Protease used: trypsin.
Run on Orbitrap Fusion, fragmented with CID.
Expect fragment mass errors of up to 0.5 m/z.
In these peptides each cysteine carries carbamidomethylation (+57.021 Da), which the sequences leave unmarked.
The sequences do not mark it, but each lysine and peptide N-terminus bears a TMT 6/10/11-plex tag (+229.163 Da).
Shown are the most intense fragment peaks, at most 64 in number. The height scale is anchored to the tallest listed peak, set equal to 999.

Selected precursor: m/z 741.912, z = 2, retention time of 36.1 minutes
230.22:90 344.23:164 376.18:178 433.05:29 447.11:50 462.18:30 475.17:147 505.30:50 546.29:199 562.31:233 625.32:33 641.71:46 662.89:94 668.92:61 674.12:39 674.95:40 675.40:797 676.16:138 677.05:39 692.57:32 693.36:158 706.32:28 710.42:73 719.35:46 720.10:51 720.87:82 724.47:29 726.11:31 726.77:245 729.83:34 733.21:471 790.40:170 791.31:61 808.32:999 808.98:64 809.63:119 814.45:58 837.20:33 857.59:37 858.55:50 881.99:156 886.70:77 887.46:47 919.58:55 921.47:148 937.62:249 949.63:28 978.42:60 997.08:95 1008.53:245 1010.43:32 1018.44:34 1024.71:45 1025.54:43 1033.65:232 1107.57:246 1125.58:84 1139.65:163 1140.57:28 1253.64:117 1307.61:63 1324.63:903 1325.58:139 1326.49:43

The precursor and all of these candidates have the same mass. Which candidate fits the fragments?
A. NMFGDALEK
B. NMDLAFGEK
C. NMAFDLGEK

C, that is, NMAFDLGEK.

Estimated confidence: almost certain, 99%
Assigned peaks:
376.18  y1
505.30  y2
562.31  y3
675.40  y4
790.40  y5
937.62  y6
1008.53  y7
1139.65  y8
344.23  b1
475.17  b2
546.29  b3
693.36  b4
808.32  b5
921.47  b6
978.42  b7
1107.57  b8
919.58  y6-H2O
733.21  parent-H2O++
1140.57  y8 isotope